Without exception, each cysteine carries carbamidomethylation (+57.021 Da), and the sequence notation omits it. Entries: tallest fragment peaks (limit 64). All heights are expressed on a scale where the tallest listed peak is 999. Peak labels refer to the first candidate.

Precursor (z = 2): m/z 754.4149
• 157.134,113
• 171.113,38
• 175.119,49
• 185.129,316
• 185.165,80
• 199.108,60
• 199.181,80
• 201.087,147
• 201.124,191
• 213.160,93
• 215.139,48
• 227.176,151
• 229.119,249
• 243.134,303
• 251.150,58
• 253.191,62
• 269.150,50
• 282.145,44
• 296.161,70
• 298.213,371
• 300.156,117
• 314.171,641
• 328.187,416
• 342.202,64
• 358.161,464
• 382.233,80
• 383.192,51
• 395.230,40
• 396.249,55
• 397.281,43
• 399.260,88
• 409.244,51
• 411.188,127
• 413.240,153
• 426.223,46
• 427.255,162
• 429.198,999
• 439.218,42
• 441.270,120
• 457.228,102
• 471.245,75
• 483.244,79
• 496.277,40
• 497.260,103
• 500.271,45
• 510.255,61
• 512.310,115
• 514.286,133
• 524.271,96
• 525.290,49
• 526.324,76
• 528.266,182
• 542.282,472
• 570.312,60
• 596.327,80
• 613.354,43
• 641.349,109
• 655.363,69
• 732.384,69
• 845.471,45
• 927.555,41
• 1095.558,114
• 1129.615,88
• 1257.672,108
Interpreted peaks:
mz,ion
175.12,y1 +R
927.56,y8
1129.62,y10 +SD
1257.67,y11 +Q
251.15,b2 +LH
512.31,y4-H2O
Leading candidate: LHQSDVAINELIR [probable]
Modifications: none | Calculated monoisotopic mass: 1506.8154 Da | Precursor mass error: -0.1 ppm | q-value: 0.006 | Protein match: MPN domain-containing protein (g.18486, A0A1B6G5V9) | Precursor neutral mass: 1506.815 Da | Stretches of unproven order: L1-H2, S4-D5, V6-I12
Likely also present: TPTISYISQEQIK (2+), giving b2 199.11, b3 300.16, b4 413.24, b5 500.27, y6 732.38, y7 845.47, y9 1095.56

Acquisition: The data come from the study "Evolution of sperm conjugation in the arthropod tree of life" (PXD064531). Sample conditions: organism: Cuerna striata; material: spermatostyles (pooled from several males); extract: SDS-PAGE gel slice, in-gel tryptic digest; fraction: gel slice 3. Peptides were produced with trypsin as the protease. For these measurements the instrument was Orbitrap Fusion Lumos.